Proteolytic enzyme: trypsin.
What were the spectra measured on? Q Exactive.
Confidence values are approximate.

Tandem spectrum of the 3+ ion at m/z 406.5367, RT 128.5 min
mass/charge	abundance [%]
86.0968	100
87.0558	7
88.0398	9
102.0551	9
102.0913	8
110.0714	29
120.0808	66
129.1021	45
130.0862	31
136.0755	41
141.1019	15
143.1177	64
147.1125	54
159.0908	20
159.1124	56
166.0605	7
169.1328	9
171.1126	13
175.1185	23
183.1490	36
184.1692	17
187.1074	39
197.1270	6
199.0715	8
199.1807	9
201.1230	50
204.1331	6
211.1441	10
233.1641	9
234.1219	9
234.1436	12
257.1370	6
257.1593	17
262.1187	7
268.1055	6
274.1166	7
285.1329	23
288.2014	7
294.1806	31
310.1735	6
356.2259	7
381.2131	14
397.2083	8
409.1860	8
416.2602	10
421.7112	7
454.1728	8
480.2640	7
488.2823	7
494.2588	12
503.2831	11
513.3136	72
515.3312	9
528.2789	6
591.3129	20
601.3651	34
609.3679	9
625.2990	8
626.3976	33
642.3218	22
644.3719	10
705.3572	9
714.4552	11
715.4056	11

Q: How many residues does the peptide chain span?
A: Length: 10 residues.

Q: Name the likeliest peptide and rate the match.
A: DLFHNPPSYK
Confidence: 99%
Next best: none close

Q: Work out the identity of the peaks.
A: Imm-L/I at 86.0968; Imm-F at 120.0808; y1 at 147.1125; a2 at 201.1230; y1-H2O at 129.1021; Imm-Y at 136.0755; y1-NH3 at 130.0862; Imm-H at 110.0714; y5 at 591.3129; y4 at 494.2588; y6 at 705.3572; a1 at 88.0398; y3 at 397.2083; Imm-N at 87.0558; y7(2+) at 421.7112; y2 at 310.1735